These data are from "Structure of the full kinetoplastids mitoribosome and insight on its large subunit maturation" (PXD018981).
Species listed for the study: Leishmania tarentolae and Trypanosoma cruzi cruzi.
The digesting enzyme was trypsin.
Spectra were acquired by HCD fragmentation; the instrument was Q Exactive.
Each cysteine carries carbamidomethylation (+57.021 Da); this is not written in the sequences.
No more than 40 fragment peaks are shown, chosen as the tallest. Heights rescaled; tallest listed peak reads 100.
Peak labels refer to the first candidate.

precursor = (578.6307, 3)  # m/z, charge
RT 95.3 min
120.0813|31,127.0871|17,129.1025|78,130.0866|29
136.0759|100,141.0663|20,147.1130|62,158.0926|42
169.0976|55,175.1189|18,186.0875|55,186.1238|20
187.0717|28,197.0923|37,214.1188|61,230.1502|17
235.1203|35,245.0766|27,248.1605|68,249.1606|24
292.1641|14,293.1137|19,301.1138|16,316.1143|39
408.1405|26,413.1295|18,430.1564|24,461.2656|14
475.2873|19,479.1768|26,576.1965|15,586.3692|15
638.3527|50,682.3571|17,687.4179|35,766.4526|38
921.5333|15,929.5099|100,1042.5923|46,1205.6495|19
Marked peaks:
y1-H2O+: 129.10
y1-NH3+: 130.09
imm(Y): 136.08
y1+: 147.11
int(NA-CO): 158.09
int(NA): 186.09
a2+: 186.12
int(AD): 187.07
b2-NH3+: 197.09
b2+: 214.12
y2-H2O+: 230.15
int(DE): 245.08
y2+: 248.16
int(YK): 292.16
int(EY): 293.11
int(NAD): 301.11
int(ADE): 316.11
int(DEY): 408.14
int(NADE): 430.16
y4+: 475.29
int(ADEY): 479.18
y5+: 638.35
y6+: 766.45
y7+: 929.51
y8+: 1042.59
y9+: 1205.65
Peptide call: VNADEYIYKYNITK (prob. 99%)
Share of listed intensity explained: 76%
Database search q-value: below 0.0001